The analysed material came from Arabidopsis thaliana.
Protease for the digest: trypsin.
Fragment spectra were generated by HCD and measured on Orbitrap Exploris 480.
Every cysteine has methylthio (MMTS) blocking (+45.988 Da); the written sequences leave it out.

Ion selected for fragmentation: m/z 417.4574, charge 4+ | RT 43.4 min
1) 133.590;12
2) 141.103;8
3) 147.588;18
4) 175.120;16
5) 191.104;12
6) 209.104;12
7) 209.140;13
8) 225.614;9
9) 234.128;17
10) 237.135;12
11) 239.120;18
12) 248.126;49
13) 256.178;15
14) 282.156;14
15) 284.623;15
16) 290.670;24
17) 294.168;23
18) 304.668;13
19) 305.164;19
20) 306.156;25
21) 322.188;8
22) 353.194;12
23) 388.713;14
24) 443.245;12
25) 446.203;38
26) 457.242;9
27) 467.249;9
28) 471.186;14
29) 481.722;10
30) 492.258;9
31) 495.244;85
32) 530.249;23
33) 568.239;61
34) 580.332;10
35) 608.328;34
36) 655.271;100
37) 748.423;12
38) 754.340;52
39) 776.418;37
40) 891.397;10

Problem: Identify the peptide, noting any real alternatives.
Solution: RHSNIPAHVSPCFR - confident

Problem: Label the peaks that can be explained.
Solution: 147.588 b2++ | 175.120 y1 | 191.104 b3++ | 209.104 internal-AH | 209.140 internal-HV-CO | 237.135 internal-HV | 239.120 b4-H2O++ | 248.126 b4++ | 284.623 y4++ | 294.168 b2 | 304.668 b5++ | 305.164 b8+++ | 306.156 internal-PAH | 322.188 y2 | 353.194 b6++ | 388.713 b7++ | 446.203 y7++ | 457.242 b8++ | 467.249 a4 | 471.186 y3 | 481.722 y8++ | 492.258 internal-PAHVS | 495.244 b4 | 530.249 y9++ | 568.239 y4 | 580.332 a5 | 608.328 b5 | 655.271 y5 | 748.423 a7 | 754.340 y6 | 776.418 b7 | 891.397 y7